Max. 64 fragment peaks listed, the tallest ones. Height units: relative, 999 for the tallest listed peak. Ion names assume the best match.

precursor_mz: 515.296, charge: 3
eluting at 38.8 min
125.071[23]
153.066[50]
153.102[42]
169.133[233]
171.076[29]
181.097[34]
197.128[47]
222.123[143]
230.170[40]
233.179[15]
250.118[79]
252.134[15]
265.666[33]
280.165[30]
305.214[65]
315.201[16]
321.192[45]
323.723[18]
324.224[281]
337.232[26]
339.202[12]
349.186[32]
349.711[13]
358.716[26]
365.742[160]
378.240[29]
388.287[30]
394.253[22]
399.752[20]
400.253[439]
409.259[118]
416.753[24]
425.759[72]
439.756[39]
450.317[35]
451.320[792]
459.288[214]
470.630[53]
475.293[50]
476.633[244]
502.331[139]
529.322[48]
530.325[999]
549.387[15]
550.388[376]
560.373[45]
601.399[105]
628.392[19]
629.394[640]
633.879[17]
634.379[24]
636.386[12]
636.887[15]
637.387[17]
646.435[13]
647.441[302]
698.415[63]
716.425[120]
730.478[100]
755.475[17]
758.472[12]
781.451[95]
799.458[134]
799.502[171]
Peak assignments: 451.32 = y1 +K(tmtpro); 550.39 = y2 +V; 647.44 = y3 +P; 324.22 = y3^2; 459.29 = b2 +(tmtpro)-PG; 530.33 = b3 +A; 629.39 = b4 +V; 716.43 = b5 +S; 730.48 = y4-H3PO4; 365.74 = y4-H3PO4^2; 409.26 = y5-H3PO4^2; 698.42 = b5-H2O; 799.46 = b6-H3PO4; 502.33 = a3; 601.40 = a4; 169.13 = int. PV-CO; 197.13 = int. PV; 305.21 = whole tag
Peptide matches:
* (tmtpro)-PGAVST(ph)PVK(tmtpro), confident, 99%
Elemental formula: C54[13C]14H117N12[15N]4O21P | Share of listed intensity explained: 68% | Backbone bonds with an ion: 7 of 8 | Precursor neutral mass: 1542.866 Da | Order taken from the database: P1-G2

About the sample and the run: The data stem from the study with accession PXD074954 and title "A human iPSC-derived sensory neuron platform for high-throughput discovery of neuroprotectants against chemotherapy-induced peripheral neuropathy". The sample was taken from Homo sapiens. The sample: run type: fraction series; extract: Fe-NTA phosphopeptide enrichment; fraction: 13. Proteins were proteolysed with trypsin. Spectra were recorded on Orbitrap Ascend using HCD fragmentation.